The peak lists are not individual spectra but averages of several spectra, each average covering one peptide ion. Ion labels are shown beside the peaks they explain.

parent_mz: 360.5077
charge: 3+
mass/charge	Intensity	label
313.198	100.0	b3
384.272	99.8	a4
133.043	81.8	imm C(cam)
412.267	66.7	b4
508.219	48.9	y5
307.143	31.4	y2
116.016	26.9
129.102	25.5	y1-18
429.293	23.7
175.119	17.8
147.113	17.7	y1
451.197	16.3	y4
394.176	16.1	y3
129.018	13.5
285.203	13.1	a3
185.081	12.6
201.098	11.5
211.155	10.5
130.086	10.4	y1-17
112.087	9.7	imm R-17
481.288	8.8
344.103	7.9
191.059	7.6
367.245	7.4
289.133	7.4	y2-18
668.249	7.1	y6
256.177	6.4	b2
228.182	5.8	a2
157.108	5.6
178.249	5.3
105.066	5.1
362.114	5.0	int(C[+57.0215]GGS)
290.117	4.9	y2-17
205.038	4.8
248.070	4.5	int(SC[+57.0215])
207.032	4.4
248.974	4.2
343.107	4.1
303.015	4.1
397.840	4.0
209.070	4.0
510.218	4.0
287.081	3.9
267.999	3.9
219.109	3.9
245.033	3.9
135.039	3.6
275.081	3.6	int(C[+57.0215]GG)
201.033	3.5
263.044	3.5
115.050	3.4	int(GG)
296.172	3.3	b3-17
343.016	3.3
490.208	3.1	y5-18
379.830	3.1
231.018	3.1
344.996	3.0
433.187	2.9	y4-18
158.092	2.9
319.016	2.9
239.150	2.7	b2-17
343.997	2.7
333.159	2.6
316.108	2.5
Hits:
#1 RVGVC[+57.0215]GGSC[+57.0215]K | 99%
Mods: carbamidomethylation on C5 and carbamidomethylation on C9
Formula: C41H74N16O14S2
Backbone bonds with an ion: 8 of 9
Species: Homo sapiens

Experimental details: Sample origin: Homo sapiens. Frag. method: HCD.